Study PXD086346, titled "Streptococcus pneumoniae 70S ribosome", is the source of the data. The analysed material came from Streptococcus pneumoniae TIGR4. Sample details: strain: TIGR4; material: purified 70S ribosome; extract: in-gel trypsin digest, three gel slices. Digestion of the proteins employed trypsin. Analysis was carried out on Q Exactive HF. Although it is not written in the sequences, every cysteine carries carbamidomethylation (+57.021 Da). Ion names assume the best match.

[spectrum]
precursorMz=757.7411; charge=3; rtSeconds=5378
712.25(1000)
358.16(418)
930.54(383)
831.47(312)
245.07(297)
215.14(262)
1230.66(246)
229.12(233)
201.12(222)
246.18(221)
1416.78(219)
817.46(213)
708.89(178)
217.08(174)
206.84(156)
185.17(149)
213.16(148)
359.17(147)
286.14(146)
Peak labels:
246.18 y2
831.47 y8
930.54 y9
1230.66 y12
1416.78 y14
708.89 y14(2+)
286.14 b3
Likeliest peptide: GDLDEILVSVGDKVSEGQALVK
Reliability: 90%
Close rivals: none close
Monoisotopic mass: 2270.2006 Da
Precursor mass error: +0.4 ppm
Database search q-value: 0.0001
From protein: Uncharacterized protein (SP_0785, A0A0H2UPI5)
Measured neutral mass: 2270.201 Da
Stretches of unproven order: G1-L3, D4-V8, S9-V10, G11-K13, S15-L20, V21-K22